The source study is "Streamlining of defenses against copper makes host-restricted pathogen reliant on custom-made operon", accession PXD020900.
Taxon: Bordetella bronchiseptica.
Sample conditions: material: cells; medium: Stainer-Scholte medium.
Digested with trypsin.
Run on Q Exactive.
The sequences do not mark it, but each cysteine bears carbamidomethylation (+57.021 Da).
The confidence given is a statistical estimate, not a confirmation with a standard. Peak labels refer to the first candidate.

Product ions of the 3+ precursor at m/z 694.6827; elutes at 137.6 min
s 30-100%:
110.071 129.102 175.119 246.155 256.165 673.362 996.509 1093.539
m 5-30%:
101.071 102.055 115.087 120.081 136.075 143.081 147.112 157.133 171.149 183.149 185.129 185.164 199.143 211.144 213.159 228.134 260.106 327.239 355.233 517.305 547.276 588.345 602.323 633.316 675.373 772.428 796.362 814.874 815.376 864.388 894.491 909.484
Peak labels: 175.119 is y1; 246.155 is y2; 602.323 is y6; 673.362 is y7; 772.428 is y8; 909.484 is y9; 996.509 is y10; 814.874 is y16++; 143.081 is b2; 256.165 is b3; 355.233 is b4; 115.087 is a2; 327.239 is a4; 157.133 is internal AL-CO; 171.149 is internal VV-CO; 185.129 is internal AL; 185.164 is internal LV-CO; 199.143 is internal VV; 213.159 is internal LV; 260.106 is internal VC; 110.071 is imm. H; 815.376 is y16++ 13C
Peptide candidates: {"AALVVCNDSGVSHVAAAVDAR": "99%"}
Theoretical neutral mass: 2081.0324 Da
Mass error: -2.9 ppm
Bonds covered: 11 of 20
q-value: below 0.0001
From protein: Heptosyltransferase (L490_3243, A0ABR4RHP4)
Protein positions: 255-275
Taxon: Bordetella bronchiseptica
Precursor neutral mass: 2081.026 Da
Residues whose order the peaks leave open: C6-V11, A16-D19